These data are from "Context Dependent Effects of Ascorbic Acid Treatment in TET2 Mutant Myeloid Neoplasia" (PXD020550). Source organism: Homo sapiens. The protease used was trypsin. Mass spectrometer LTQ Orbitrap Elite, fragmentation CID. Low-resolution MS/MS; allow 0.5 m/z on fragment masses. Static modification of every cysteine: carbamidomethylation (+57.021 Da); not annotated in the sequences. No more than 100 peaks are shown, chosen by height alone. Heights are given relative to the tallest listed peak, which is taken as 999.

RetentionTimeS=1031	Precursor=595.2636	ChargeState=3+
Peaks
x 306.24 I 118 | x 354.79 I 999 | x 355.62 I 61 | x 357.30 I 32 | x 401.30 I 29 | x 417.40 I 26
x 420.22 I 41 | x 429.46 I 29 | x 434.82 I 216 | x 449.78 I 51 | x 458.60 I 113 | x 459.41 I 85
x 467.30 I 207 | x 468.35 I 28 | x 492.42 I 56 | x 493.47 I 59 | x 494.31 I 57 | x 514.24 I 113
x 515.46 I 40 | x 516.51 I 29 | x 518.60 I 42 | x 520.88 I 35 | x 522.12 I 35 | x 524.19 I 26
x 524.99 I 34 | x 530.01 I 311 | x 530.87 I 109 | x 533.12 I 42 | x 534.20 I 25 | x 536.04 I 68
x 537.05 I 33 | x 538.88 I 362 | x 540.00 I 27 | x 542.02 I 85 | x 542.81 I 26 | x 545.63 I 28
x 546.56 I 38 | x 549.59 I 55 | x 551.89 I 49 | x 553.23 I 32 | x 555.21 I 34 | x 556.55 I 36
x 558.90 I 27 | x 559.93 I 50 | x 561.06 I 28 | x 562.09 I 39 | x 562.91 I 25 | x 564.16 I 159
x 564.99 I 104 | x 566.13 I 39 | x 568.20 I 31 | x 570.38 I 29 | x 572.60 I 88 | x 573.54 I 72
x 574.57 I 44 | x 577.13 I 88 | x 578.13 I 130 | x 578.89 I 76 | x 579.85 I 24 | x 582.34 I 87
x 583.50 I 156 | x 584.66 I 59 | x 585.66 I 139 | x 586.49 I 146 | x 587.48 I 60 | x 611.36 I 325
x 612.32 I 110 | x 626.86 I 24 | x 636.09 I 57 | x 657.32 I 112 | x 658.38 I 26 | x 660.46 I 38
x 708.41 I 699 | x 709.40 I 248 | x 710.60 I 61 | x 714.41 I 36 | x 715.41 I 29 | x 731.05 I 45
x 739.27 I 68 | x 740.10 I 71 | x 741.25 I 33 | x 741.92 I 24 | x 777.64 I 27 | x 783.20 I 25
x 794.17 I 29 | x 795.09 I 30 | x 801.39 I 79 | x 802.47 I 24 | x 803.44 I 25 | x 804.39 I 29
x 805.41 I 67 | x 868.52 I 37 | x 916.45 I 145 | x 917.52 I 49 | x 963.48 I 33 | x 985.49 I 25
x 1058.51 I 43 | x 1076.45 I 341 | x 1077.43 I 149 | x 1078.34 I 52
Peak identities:
514.24	y4+
611.36	y5+
306.24	y5++
708.41	y6+
354.79	y6++
868.52	y7+
434.82	y7++
564.16	y10++
657.32	b5+
714.41	b6+
801.39	b7+
916.45	b8+
458.60	b8++
1076.45	b9+
538.88	b9++
530.01	b9-H2O++
612.32	y5+ M+1
658.38	b5+ M+1
709.40	y6+ M+1
802.47	b7+ M+1
917.52	b8+ M+1
1077.43	b9+ M+1
Match: HVQEYGSDCPPPNQR (99%)
Elemental formula: C74H110N24O26S | Matched intensity: 54% | Protein: Histone acetyltransferase p300 (EP300, Q09472) | Position in protein: 1377-1391 | Cleavage: one end was not made by the enzyme | Order taken from the database: H1-Y5, P12-R15